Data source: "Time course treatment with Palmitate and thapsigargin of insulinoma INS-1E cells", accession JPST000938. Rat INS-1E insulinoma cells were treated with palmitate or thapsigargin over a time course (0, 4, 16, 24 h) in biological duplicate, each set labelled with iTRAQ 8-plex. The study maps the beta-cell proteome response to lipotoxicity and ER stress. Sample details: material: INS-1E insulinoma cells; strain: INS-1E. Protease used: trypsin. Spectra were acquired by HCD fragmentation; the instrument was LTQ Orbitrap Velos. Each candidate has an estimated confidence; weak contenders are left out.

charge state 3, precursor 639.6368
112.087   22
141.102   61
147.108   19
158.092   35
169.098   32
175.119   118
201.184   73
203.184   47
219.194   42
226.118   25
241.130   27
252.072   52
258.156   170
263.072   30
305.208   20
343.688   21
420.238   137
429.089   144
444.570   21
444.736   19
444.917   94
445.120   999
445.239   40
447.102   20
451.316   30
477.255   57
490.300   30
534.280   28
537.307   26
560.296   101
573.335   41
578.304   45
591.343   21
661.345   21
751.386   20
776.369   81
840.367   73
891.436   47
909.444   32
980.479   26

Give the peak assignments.
- imm(R-NH3), 112.087
- y1-NH3, 158.092
- y1, 175.119
- internal PAG, 226.118
- y2-H2O, 258.156
- intact tag, 305.208
- b1, 420.238
- b2, 477.255
- y4, 490.300
- b3-H2O, 560.296
- y5-H2O, 573.335
- b3, 578.304
- y5, 591.343
- b4-CH4SO, 661.345
- y6, 751.386
- b5-CH4SO, 776.369
- b5, 840.367
- y8-H2O, 891.436
- y8, 909.444
- y9, 980.479

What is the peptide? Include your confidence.
1) (itraq8)-DGTM(ox)DPAGTC(cam)TTLTR [99%]

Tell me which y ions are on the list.
y1, y4, y5, y6, y8 and y9.

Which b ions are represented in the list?
b1, b2, b3 and b5.

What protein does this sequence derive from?
Sarcosine dehydrogenase, mitochondrial (Sardh, Q64380, Rattus norvegicus), residues 209 to 223.

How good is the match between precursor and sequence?
Expected m/z 639.6380; deviation -1.9 ppm.